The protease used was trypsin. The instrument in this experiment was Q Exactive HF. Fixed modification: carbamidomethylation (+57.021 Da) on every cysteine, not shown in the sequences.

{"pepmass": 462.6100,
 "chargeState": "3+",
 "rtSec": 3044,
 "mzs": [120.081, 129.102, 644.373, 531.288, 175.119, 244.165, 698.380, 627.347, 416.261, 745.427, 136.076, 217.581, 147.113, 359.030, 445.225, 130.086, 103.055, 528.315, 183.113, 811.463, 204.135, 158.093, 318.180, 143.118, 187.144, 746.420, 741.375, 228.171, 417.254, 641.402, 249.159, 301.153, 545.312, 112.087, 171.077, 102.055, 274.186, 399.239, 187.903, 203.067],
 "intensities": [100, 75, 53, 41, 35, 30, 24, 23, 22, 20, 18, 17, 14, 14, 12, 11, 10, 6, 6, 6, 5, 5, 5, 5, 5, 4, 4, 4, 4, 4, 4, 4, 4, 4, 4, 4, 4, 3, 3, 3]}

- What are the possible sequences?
  1. VKVSNLTLDQLR, confident, 99%

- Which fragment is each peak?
  112.087 is Imm-R-17, 158.093 is y(1)-17, 175.119 is y(1), 228.171 is b(2), 301.153 is int VSN, 399.239 is y(3)-17, 416.261 is y(3), 528.315 is b(5), 531.288 is y(4), 627.347 is y(5)-17, 641.402 is b(6), 644.373 is y(5), 745.427 is y(6)

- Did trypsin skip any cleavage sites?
  The enzyme failed to cut after K2, giving a count of 1.